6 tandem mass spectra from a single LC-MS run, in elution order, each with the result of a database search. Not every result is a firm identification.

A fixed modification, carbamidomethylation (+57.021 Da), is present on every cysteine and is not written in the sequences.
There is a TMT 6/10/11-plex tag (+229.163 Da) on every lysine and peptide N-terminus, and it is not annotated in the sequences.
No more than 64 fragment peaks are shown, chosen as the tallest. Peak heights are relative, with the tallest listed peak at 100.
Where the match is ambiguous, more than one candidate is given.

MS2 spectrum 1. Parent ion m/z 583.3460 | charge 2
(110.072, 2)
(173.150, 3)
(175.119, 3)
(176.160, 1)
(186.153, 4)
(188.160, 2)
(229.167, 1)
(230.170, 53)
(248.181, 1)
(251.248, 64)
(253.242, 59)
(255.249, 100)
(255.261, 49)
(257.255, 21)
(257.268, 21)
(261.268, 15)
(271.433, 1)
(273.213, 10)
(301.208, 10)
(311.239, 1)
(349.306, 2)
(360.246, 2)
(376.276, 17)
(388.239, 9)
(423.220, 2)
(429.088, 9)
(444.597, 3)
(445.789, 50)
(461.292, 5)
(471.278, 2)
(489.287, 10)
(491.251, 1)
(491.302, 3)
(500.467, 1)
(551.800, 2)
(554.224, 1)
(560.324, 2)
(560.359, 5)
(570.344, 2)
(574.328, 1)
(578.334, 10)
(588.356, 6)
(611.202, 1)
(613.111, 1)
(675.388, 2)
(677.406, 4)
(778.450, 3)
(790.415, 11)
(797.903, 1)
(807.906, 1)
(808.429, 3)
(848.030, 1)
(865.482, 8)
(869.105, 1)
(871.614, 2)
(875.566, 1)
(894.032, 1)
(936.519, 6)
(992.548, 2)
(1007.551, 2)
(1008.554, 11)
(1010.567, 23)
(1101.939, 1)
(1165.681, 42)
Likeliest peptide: ASTVSDK
Reliability: 0.90
Elemental formula: C44[13C]8H90N10[15N]2O17; Share of listed intensity explained: 31%; Cleavages seen: 6 of 6; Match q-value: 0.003
Ions assigned: intact tag (230.17), a1 (273.21), b1 (301.21), a2 (360.25), y1 (376.28), b2 (388.24), a3 (461.29), b3-18 (471.28), b3 (489.29), y2 (491.30), y3-18 (560.32), a4 (560.36), b4-18 (570.34), y3 (578.33), b4 (588.36), b5 (675.39), y4 (677.41), y5 (778.45), b6 (790.42), y6 (865.48), prec (1165.68)

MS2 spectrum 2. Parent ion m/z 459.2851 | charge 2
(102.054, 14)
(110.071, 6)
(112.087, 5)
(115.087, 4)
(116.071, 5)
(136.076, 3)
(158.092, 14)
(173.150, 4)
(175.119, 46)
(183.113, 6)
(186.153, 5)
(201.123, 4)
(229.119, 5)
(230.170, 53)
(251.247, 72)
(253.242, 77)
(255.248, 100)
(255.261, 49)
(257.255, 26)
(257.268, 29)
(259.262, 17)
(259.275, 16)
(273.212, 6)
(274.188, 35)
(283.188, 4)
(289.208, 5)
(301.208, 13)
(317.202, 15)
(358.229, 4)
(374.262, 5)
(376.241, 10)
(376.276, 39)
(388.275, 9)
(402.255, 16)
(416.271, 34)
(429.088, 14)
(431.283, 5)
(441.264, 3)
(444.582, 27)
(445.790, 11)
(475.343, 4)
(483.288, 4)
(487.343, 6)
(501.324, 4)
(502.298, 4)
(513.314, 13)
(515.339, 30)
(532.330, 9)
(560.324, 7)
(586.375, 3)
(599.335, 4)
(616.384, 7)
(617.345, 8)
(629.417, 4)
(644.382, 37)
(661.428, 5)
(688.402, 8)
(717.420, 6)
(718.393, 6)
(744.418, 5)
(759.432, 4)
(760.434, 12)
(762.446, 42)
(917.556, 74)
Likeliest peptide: unknown

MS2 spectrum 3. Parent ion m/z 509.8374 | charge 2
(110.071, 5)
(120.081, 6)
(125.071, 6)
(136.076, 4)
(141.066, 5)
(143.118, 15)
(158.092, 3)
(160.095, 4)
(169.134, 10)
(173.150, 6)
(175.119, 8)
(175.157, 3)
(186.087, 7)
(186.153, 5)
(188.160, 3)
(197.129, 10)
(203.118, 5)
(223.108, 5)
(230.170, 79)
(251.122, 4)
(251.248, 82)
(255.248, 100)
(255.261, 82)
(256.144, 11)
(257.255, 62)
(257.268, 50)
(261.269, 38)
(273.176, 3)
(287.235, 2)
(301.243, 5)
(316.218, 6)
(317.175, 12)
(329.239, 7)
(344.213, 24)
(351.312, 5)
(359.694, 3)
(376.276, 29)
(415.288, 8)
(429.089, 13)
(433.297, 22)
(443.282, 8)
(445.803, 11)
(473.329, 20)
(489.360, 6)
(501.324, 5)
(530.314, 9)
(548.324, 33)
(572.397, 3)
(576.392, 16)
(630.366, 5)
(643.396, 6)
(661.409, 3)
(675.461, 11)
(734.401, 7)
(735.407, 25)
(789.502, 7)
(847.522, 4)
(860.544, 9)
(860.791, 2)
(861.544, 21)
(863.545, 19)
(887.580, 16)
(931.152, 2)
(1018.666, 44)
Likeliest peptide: no reliable match

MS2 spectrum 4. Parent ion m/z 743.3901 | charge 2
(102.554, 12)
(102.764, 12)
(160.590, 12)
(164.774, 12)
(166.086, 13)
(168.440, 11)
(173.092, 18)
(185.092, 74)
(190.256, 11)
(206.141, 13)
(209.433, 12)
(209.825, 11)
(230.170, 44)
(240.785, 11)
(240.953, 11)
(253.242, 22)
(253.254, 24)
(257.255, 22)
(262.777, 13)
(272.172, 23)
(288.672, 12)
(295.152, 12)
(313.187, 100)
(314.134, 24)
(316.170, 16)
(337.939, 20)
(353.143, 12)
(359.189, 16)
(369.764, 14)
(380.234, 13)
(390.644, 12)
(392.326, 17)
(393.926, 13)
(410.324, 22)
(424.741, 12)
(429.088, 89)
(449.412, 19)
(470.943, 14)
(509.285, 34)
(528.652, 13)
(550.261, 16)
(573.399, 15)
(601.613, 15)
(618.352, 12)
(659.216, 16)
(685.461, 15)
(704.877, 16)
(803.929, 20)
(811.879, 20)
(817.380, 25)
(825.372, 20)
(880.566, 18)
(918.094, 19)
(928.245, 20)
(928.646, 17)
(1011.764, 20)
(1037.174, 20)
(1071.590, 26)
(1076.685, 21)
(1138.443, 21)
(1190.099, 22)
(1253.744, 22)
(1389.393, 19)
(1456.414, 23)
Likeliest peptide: not identified

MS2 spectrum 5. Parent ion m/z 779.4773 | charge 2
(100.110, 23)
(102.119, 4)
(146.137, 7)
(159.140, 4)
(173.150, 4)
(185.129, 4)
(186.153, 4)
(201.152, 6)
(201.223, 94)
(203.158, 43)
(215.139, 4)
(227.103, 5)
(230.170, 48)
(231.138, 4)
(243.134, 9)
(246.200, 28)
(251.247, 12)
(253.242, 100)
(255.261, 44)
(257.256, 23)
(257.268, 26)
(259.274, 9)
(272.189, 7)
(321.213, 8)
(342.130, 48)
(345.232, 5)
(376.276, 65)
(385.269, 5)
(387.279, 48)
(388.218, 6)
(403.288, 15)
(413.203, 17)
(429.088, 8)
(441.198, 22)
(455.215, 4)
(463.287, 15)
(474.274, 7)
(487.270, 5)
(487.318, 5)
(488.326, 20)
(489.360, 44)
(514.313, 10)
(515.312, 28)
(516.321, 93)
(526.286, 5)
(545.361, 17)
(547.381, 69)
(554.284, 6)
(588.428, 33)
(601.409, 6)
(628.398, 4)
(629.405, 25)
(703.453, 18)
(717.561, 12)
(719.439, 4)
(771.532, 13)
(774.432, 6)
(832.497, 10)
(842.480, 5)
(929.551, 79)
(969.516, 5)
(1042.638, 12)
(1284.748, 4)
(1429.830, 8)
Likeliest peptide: none found

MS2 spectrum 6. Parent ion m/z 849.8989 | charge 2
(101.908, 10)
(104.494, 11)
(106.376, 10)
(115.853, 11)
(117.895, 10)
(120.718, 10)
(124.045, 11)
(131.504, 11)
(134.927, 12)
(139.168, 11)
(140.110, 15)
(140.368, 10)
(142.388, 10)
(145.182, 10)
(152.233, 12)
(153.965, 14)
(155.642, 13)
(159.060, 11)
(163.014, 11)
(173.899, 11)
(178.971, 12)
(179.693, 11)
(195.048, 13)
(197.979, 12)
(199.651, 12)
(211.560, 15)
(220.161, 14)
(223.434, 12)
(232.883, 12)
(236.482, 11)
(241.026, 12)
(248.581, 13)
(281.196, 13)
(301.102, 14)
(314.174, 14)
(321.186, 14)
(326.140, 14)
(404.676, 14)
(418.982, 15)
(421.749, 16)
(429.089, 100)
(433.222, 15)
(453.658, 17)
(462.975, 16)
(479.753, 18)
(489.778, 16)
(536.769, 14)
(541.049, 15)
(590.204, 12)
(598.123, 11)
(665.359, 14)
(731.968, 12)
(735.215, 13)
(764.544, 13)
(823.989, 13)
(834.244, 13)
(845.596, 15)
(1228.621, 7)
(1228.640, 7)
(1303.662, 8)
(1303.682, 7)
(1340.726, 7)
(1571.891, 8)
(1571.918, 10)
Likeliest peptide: none found

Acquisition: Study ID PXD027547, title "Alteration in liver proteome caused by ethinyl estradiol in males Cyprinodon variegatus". The sample under study is from Cyprinodon variegatus. Experimental condition: run type: fraction series; material: liver; sex: male; TMT mix: 5 ethinyl estradiol 100 ng/L pools and 5 solvent control (DMSO) pools; time: 7 days exposure. The peptides come from proteins digested with trypsin. These spectra were measured on LTQ Orbitrap Elite.